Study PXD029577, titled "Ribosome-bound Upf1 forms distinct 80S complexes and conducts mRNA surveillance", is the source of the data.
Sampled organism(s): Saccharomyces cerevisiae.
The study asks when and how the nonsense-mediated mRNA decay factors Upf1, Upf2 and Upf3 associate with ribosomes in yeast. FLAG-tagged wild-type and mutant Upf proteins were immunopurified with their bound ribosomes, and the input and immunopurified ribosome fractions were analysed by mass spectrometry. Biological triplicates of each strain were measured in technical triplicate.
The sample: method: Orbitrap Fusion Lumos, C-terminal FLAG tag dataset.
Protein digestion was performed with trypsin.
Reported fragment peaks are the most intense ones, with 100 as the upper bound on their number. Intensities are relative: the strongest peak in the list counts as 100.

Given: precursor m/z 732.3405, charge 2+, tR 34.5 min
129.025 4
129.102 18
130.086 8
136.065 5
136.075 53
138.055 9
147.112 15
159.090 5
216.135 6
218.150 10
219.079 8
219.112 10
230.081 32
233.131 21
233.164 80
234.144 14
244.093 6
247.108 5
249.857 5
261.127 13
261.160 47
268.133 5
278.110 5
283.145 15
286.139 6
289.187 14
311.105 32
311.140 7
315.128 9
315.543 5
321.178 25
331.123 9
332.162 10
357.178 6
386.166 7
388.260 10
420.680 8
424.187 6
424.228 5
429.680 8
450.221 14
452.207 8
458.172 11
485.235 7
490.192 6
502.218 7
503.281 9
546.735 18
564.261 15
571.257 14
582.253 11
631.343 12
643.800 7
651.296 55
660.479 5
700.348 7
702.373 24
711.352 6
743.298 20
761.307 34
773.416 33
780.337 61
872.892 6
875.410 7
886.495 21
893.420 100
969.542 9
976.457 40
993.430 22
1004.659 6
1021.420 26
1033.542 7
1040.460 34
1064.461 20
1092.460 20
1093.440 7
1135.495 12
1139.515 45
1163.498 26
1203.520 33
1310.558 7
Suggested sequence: LFYM(+15.99)LESNESSK
Chance of being right: 99%
Modified residues: oxidation on M4 | Formula: C64H98N14O23S | Calculated monoisotopic mass: 1462.6650 Da | Precursor mass error: +1.0 ppm | Share of listed intensity explained: 58% | Bond coverage: 10 of 11 | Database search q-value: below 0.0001 | Species: Saccharomyces cerevisiae
Marked peaks: {"129.102": "y1-18", "130.086": "y1-17", "136.075": "immonium Y", "147.112": "y1", "216.135": "y2-18", "233.131": "int(M(+15.99)L-28)", "233.164": "a2", "234.144": "y2", "244.093": "int(NE)", "261.127": "int(M(+15.99)L)", "261.160": "b2", "283.145": "int(FY-28)", "311.105": "int(YM(+15.99))", "311.140": "int(FY)", "321.178": "y3", "331.123": "int(ESN)", "424.187": "int(YM(+15.99)L)", "424.228": "b3", "450.221": "y4", "458.172": "int(FYM(+15.99))", "564.261": "y5", "571.257": "b4", "651.296": "y6", "780.337": "y7", "875.410": "y8-18", "893.420": "y8", "976.457": "y9-64", "1040.460": "y9", "1139.515": "y10-64", "1203.520": "y10"}